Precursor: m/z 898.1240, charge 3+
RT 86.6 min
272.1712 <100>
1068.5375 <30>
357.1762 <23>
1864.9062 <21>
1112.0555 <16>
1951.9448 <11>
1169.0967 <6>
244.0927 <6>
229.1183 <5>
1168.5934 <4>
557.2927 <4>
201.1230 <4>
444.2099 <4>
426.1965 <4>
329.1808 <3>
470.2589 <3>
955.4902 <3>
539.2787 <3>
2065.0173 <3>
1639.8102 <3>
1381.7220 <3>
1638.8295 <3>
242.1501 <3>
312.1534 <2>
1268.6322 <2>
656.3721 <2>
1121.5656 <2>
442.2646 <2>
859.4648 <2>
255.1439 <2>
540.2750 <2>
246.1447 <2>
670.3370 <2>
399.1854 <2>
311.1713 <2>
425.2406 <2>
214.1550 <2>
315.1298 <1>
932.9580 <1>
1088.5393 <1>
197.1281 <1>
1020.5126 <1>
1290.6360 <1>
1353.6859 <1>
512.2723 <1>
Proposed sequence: LDQLSPEGAEISLPWREDLVGDPR (strong, 90%)
Mods: none | Intensity explained: 75% | Cleavages seen: 8 of 23 | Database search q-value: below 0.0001 | Protein match: Thioesterase domain-containing protein (Pden_2865, A1B605) | Organism: Paracoccus denitrificans | Measured neutral mass: 2691.350 Da | Order not shown by the fragments: L1-D2, P6-E7, G8-L13, P14-D18, L19-D22, P23-R24
Matched peaks: 201.12 a2; 214.16 int. QL-28; 229.12 b2; 242.15 int. QL; 244.09 int. DQ; 255.14 y2-17; 272.17 y2; 329.18 a3; 357.18 b3; 442.26 a4; 444.21 int. DQLS; 470.26 b4; 539.28 b5-18; 557.29 b5; 656.37 y6; 670.34 y11(2+); 955.49 y17(2+); 1068.54 y19(2+); 1112.06 y20(2+); 1168.59 y21(2+); 1169.10 y21(2+)+i; 1353.69 b13

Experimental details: The sample was sourced from Paracoccus denitrificans SD1. Experimental condition: material: cells. Enzyme: trypsin. Fragmentation by HCD; spectra measured on Orbitrap Exploris 480.